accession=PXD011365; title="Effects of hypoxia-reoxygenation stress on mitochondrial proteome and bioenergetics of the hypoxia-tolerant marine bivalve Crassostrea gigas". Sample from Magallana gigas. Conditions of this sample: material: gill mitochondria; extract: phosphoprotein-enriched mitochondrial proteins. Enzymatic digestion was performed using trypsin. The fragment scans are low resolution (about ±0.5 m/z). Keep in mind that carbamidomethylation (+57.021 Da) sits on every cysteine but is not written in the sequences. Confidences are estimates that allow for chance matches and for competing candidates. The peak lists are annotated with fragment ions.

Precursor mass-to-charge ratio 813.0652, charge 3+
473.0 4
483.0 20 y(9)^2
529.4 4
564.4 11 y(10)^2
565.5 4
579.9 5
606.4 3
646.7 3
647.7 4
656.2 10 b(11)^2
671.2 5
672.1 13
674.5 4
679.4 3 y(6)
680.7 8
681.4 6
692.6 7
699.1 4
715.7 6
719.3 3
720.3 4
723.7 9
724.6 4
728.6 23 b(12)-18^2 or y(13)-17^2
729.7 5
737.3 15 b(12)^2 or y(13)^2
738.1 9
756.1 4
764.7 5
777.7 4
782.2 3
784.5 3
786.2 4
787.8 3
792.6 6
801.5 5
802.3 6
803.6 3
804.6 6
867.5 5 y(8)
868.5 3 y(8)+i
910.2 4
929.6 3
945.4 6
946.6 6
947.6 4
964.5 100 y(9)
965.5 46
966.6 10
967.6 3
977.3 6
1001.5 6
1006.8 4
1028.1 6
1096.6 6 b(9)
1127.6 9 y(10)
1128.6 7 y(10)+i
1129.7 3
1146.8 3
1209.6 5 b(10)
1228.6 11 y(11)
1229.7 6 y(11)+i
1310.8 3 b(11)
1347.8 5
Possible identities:
1) YKDTLACLMITYPSTNGVFDK | probable
Cleavages seen: 6 of 20 | Precursor neutral mass: 2436.174 Da | Order taken from the database: Y1-M9, S14-T15, N16-K21